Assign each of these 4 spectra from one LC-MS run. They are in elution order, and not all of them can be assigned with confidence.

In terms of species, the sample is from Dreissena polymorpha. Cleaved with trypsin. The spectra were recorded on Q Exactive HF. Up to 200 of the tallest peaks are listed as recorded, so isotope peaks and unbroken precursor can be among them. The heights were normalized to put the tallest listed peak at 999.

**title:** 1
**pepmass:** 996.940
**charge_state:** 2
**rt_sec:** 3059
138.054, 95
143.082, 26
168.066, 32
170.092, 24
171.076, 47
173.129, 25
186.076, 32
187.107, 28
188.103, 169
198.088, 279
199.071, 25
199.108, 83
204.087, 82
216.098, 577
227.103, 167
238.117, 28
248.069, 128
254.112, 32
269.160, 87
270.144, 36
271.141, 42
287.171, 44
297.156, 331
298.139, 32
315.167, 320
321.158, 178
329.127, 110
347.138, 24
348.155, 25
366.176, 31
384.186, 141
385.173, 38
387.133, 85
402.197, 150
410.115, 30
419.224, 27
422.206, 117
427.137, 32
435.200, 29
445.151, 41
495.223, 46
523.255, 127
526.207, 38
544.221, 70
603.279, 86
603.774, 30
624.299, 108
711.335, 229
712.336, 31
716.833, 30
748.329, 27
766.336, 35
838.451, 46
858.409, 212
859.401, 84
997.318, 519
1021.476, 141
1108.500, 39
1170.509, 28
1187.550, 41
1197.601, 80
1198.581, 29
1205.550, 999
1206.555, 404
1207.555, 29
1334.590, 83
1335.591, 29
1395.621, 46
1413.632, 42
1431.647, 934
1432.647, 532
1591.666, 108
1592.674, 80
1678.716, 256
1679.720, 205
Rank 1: NTVSC[Carbamidomethyl]PEPSYFSTTTC[Propionamide]K
Estimated confidence: 75%
Could also be: none found
Assignments:
187.107,internal VS
188.103,a2
198.088,b2-H2O
199.071,b2-NH3
199.108,internal PE-CO
216.098,b2
227.103,internal PE
248.069,internal SC[Carbamidomethyl]
287.171,a3
297.156,b3-H2O
298.139,b3-NH3
315.167,b3
321.158,y2
329.127,internal VSC[Carbamidomethyl]-H2O
347.138,internal VSC[Carbamidomethyl]
348.155,internal PSY
384.186,b4-H2O
385.173,b4-NH3
387.133,internal C[Carbamidomethyl]PE
402.197,b4
422.206,y3
495.223,internal PSYF
523.255,y4
544.221,b5-H2O
603.279,y10²⁺
624.299,y5
711.335,y6
712.336,y6 iso1
858.409,y7
1021.476,y8
1108.500,y9
1187.550,y10-H2O
1205.550,y10
1206.555,y10 iso1
1207.555,y10 iso2
1334.590,y11
1335.591,y11 iso1
1413.632,y12-H2O
1431.647,y12
1432.647,y12 iso1
1591.666,y13
1592.674,y13 iso1
1678.716,y14
1679.720,y14 iso1

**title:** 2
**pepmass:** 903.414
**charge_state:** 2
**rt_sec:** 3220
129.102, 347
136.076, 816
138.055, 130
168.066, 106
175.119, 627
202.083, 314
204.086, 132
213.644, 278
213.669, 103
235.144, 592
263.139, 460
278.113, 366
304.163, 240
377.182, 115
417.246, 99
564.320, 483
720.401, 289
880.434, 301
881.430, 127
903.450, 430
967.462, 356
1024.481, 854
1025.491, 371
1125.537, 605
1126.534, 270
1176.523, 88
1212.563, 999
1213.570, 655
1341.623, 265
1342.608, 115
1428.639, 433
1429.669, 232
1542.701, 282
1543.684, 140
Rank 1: VYNSESTGSC[Carbamidomethyl]GVFLER at M+1
Estimated confidence: 99%
Could also be: none found
Mods: carbamidomethylation on C10
Molecular formula: C76H117N21O28S
Protein: NTR domain-containing protein (DPMN_103260, A0A9D4H9H3)
Protein positions: 82-97
Residues whose order the peaks leave open: V1-Y2, G11-V12
Assignments:
136.076,imm. Y
175.119,y1
202.083,internal NS
235.144,a2
263.139,b2
278.113,internal YN
304.163,y2
377.182,b3
417.246,y3
564.320,y4
720.401,y6
880.434,y7
967.462,y8
1024.481,y9
1025.491,y9 iso1
1125.537,y10
1126.534,y10 iso1
1212.563,y11
1213.570,y11 iso1
1341.623,y12
1428.639,y13
1542.701,y14

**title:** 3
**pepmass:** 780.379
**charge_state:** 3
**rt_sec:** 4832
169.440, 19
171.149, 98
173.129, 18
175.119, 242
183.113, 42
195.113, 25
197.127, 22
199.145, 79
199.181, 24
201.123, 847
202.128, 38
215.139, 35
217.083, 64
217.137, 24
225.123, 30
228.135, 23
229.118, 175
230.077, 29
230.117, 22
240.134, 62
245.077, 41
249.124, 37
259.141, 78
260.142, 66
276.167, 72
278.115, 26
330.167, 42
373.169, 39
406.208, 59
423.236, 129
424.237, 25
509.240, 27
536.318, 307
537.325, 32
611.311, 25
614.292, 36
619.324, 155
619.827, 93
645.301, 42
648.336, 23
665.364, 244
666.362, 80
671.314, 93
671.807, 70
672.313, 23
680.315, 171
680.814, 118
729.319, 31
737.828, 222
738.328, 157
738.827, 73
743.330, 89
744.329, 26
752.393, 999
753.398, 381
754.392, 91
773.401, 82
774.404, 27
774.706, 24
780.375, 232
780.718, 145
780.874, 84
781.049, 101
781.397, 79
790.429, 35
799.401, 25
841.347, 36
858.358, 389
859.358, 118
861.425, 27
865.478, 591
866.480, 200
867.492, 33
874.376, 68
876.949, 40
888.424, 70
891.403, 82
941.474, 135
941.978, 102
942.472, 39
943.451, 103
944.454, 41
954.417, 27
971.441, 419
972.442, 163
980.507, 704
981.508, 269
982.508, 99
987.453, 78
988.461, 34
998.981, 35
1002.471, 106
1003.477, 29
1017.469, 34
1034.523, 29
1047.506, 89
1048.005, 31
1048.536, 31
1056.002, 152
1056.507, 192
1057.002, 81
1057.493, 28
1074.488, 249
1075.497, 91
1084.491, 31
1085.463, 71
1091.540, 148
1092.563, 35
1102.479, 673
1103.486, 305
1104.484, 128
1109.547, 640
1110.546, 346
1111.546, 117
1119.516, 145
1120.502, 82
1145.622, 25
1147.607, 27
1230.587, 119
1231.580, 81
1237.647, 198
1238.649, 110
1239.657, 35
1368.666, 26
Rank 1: DLNDERDLMKEDISELFTR
Estimated confidence: 75%
Could also be: none found
Assignments:
175.119,y1
201.123,a2
202.128,a2 iso1
217.083,internal SE
228.135,internal LN
229.118,b2
230.077,internal ND
245.077,internal DE
249.124,internal FT
259.141,y2-NH3
260.142,internal MK
276.167,y2
330.167,internal ISE
373.169,internal KED
406.208,y3-NH3
423.236,y3
424.237,y3 iso1
536.318,y4
537.325,y4 iso1
619.324,y10²⁺
619.827,y10²⁺ iso1
648.336,y5-NH3
665.364,y5
666.362,y5 iso1
671.314,b11-H2O²⁺
680.315,b11²⁺
680.814,b11²⁺ iso1
729.319,b12-NH3²⁺
737.828,b12²⁺
738.328,b12²⁺ iso1
738.827,b12²⁺ iso2
743.330,b6
744.329,b6 iso1
752.393,y6
753.398,y6 iso1
774.706,precursor-NH3³⁺
780.375,precursor³⁺
858.358,b7
859.358,b7 iso1
865.478,y7
866.480,y7 iso1
876.949,y14²⁺
941.474,y15²⁺
941.978,y15²⁺ iso1
942.472,y15²⁺ iso2
943.451,a8
944.454,a8 iso1
954.417,b8-NH3
971.441,b8
972.442,b8 iso1
980.507,y8
981.508,y8 iso1
982.508,y8 iso2
998.981,y16²⁺
1056.002,y17²⁺
1056.507,y17²⁺ iso1
1057.002,y17²⁺ iso2
1074.488,b18-NH3²⁺
1085.463,b9-NH3
1091.540,y9-H2O
1102.479,b9
1103.486,b9 iso1
1104.484,b9 iso2
1109.547,y9
1110.546,y9 iso1
1111.546,y9 iso2
1230.587,b10
1231.580,b10 iso1
1237.647,y10
1238.649,y10 iso1
1239.657,y10 iso2

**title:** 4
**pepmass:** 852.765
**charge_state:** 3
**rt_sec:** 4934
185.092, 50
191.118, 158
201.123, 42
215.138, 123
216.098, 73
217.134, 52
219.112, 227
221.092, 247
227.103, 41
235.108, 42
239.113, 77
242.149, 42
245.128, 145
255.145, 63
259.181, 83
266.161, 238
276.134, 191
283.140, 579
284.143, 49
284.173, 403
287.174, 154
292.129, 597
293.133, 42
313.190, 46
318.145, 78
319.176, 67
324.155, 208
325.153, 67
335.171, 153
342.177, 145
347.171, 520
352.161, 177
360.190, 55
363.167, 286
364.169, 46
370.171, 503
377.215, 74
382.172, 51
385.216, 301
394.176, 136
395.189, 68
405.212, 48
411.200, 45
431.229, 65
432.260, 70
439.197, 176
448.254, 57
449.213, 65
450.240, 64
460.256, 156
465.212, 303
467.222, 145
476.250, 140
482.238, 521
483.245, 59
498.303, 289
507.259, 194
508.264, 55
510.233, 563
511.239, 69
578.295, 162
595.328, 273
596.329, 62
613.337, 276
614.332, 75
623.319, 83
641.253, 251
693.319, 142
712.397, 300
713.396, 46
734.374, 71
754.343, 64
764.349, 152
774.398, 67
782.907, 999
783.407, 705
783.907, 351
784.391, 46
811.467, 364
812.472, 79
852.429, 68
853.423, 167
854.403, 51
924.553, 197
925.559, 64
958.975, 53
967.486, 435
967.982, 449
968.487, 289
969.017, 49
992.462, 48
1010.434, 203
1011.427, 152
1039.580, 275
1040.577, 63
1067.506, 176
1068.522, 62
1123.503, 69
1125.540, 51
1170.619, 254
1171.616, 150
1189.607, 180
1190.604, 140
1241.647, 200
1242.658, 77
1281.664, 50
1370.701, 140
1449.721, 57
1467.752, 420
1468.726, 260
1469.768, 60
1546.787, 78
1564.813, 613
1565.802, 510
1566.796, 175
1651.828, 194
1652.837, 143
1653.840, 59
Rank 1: FAYGAIPGQSPPEAMDIVVDLTHK
Estimated confidence: 75%
Could also be: none found
Assignments:
185.092,internal SP
191.118,a2
215.138,internal LT
216.098,internal QS
219.112,b2
221.092,internal YG
227.103,internal PE
235.108,internal AY
239.113,internal TH
242.149,internal GAI
266.161,y2-H2O
283.140,internal PGQ
284.143,internal PGQ iso1
284.173,y2
292.129,internal AYG
293.133,internal AYG iso1
324.155,internal PPE
363.167,internal AYGA
364.169,internal AYGA iso1
370.171,internal PGQS
382.172,b3
385.216,y3
395.189,internal PPEA
405.212,internal YGAI
411.200,a4
439.197,b4
467.222,internal DLTH
482.238,a5
483.245,a5 iso1
498.303,y4
510.233,b5
511.239,b5 iso1
595.328,y5-H2O
596.329,y5-H2O iso1
613.337,y5
623.319,b6
712.397,y6
713.396,y6 iso1
734.374,y13²⁺
774.398,y14-NH3²⁺
782.907,y14²⁺
783.407,y14²⁺ iso1
783.907,y14²⁺ iso2
811.467,y7
812.472,y7 iso1
924.553,y8
925.559,y8 iso1
958.975,y18-NH3²⁺
967.486,y18²⁺
967.982,y18²⁺ iso1
968.487,y18²⁺ iso2
1039.580,y9
1040.577,y9 iso1
1170.619,y10
1171.616,y10 iso1
1241.647,y11
1242.658,y11 iso1
1370.701,y12
1449.721,y13-H2O
1467.752,y13
1546.787,y14-H2O
1564.813,y14
1651.828,y15
1652.837,y15 iso1
1653.840,y15 iso2